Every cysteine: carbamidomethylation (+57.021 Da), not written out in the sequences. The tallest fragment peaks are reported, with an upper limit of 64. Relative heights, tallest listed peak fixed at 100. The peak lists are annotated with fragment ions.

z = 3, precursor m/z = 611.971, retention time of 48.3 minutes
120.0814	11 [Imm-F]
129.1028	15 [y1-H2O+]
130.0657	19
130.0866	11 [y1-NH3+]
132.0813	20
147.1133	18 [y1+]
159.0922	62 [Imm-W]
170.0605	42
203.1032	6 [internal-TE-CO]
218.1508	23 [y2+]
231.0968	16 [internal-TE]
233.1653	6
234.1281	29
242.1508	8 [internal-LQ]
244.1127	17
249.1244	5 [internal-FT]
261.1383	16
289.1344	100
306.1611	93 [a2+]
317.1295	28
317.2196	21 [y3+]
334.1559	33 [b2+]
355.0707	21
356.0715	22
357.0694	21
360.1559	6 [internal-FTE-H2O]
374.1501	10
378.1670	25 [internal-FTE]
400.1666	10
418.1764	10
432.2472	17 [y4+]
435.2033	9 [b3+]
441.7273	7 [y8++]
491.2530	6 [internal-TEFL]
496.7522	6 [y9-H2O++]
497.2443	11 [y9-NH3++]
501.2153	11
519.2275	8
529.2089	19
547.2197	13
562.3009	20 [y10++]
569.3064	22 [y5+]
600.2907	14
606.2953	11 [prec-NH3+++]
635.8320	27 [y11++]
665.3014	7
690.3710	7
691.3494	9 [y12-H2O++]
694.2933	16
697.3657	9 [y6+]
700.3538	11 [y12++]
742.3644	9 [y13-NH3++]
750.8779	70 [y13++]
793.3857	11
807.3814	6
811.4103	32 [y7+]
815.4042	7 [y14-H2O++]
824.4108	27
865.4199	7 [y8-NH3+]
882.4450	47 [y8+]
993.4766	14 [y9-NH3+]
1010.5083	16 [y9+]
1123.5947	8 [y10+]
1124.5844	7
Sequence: WFTEFLQANQHDVAK
Conf.: confident
Modifications: none

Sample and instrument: Species sampled: Homo sapiens. Cleaved with trypsin. Ion dissociation was performed by HCD.